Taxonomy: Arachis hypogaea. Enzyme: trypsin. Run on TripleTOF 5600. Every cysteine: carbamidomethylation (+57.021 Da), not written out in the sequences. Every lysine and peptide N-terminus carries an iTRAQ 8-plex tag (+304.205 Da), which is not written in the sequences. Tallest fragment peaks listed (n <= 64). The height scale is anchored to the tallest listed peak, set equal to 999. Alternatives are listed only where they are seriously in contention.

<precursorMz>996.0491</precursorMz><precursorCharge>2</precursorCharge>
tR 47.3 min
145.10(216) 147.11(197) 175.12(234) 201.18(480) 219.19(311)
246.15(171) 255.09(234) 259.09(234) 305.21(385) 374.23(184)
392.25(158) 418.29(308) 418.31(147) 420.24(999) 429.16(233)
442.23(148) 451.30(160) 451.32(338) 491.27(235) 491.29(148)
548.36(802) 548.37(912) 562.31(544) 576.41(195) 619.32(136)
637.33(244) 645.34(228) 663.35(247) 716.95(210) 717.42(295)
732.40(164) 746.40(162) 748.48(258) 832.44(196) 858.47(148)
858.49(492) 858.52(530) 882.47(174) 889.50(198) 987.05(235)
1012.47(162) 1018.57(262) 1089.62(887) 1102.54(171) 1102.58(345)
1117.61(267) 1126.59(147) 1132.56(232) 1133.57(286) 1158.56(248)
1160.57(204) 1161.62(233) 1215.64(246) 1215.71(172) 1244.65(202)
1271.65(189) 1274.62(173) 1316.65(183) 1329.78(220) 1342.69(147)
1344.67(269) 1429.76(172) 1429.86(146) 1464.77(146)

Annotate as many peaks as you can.
y1 = 175.12 | tag ion = 305.21 | a1 = 392.25 | b1 = 420.24 | b2 = 491.27 | b3 = 562.31 | b4-H2O = 645.34 | b4 = 663.35 | y8 = 858.49 | precursor-H2O^2+ = 987.05 | b7 = 1018.57 | y10 = 1102.58 | b8 = 1133.57 | y11 = 1215.64 | b10-NH3 = 1274.62 | y13 = 1429.76

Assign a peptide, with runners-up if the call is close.
N(deam)AATLIEDGTLAELVR
Confidence in the match: near certain
Also possible: none close

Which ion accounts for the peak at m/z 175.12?
Ion: y1. m/z: 175.12. Corresponds to the last residue (R), charge 1+.

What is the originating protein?
Xylose isomerase (Ahy_B03g064806, A0A445A0D9), residues 434 to 449 (not unique: other genes encoding it, 2).

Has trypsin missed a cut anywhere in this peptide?
Zero.

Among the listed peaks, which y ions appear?
y1, y8, y10, y11 and y13.